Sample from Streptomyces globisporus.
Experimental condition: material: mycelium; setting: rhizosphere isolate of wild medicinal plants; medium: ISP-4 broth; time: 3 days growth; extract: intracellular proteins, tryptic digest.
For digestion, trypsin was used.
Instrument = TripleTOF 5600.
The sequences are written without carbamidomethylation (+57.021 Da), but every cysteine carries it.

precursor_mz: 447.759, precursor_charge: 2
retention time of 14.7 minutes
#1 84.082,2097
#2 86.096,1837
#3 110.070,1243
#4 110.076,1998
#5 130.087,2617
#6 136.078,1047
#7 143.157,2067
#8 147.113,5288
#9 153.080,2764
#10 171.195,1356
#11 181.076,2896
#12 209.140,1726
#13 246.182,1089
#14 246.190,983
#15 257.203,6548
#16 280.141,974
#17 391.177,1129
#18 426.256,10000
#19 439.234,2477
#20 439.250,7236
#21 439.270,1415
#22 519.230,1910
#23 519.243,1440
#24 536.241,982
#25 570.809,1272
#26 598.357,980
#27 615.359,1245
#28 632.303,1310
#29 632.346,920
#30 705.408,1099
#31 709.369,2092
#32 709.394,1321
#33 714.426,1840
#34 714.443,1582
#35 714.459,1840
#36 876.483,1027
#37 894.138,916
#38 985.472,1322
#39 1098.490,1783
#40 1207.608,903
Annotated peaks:
  439.250 prec-NH3++
  147.113 y1
  153.080 a1
  130.087 y1-NH3
  84.082 Imm-K-NH3
  519.230 b4-NH3
  86.096 Imm-L/I
  714.443 y6
  632.303 b5-NH3
  110.070 Imm-H
  391.177 b3-NH3
  246.182 y2
  598.357 y5-NH3
  280.141 b2
Best match: [+43.0058]-HVQQLVK [strong, 90%]
Elemental formula: C39H67N13O11
Calculated monoisotopic mass: 893.5083 Da
Intensity explained: 38%